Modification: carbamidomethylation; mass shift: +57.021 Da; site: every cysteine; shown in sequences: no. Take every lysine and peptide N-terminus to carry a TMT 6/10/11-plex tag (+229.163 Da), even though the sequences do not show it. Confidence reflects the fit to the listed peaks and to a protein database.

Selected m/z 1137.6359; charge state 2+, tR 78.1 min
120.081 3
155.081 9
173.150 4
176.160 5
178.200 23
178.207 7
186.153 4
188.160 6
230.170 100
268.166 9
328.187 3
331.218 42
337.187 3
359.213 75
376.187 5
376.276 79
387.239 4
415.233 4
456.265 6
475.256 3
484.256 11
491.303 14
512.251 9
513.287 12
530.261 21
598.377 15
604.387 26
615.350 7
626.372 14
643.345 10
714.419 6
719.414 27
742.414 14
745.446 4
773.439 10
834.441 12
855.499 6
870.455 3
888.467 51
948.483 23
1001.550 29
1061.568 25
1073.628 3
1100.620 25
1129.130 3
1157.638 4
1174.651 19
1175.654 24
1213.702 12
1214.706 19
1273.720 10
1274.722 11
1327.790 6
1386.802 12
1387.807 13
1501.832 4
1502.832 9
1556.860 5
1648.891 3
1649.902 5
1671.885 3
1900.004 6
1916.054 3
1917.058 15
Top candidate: EPGLFDLVIINDDLDK
Reliability: secure, 99%
Elemental formula: C98[13C]8H170N20[15N]2O32; Explained intensity: 83%; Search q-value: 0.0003; Order taken from the database: none
Peak labels:
mz,ion
376.276,y1
491.303,y2
604.387,y3
719.414,y4
834.441,y5
948.483,y6
1061.568,y7
1174.651,y8
1273.720,y9
1386.802,y10
1501.832,y11
1648.891,y12
1916.054,y15
359.213,b1
456.265,b2
513.287,b3
626.372,b4
773.439,b5
888.467,b6
1001.550,b7
1100.620,b8
1213.702,b9
742.414,y11-H2O++
870.455,b6-H2O
331.218,a1
598.377,a4
745.446,a5
1129.130,p-NH3++
155.081,internal-PG
268.166,internal-PGL
328.187,internal-DLV
376.187,internal-LFD
415.233,internal-PGLF
475.256,internal-FDLV
530.261,internal-PGLFD
643.345,internal-PGLFDL
120.081,immonium F
230.170,cleaved tag
1175.654,y8 M+1
1274.722,y9 M+1
1387.807,y10 M+1
1649.902,y12 M+1

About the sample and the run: Species of origin: Mus musculus. The digesting enzyme was trypsin. Run on Orbitrap Fusion Lumos, fragmented with HCD.